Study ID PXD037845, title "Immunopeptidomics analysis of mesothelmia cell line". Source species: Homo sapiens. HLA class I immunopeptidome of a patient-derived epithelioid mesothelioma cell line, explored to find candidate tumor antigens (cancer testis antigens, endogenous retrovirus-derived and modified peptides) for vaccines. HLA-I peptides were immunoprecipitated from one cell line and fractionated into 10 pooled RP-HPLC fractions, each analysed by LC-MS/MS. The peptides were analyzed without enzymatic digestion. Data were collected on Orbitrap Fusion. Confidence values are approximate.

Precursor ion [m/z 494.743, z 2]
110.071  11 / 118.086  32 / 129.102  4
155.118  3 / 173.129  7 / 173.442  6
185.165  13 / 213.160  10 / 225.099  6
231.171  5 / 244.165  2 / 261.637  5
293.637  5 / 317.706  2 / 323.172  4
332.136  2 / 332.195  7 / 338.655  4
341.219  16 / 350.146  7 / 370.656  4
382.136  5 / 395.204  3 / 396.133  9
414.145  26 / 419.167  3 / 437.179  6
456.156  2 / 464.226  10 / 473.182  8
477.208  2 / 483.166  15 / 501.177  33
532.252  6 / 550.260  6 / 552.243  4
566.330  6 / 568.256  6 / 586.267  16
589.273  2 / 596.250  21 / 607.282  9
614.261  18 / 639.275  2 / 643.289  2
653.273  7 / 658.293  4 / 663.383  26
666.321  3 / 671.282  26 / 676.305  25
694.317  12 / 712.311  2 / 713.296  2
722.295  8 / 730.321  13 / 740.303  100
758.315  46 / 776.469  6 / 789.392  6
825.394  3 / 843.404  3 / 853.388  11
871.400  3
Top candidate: M[Oxidation]EHSIGSIV
Estimated confidence: 0.99
Molecular formula: C41H69N11O15S; Monoisotopic mass: 987.4695 Da; Bonds covered: 6 of 8; Source protein: Polycystin-2 (PKD2, Q13563); Location: 849-857; Measured neutral mass: 987.471 Da; Order taken from the database: M1-H3
Ions assigned: 740.303 b7-H2O, 758.315 b7, 501.177 b4, 118.086 y1, 671.282 b6, 414.145 b3, 596.250 b5-H2O, 614.261 b5, 586.267 a5, 483.166 b4-H2O, 730.321 a7, 694.317 b7-CH4SO, 110.071 immonium H, 853.388 b8-H2O, 213.160 y2-H2O, 607.282 b6-CH4SO, 396.133 b3-H2O, 473.182 a4, 350.146 b3-CH4SO, 653.273 b6-H2O, 225.099 int HS, 437.179 b4-CH4SO, 550.260 b5-CH4SO, 231.171 y2, 370.656 b7-H2O++, 871.400 b8, 395.204 int HSIG, 843.404 a8, 643.289 a6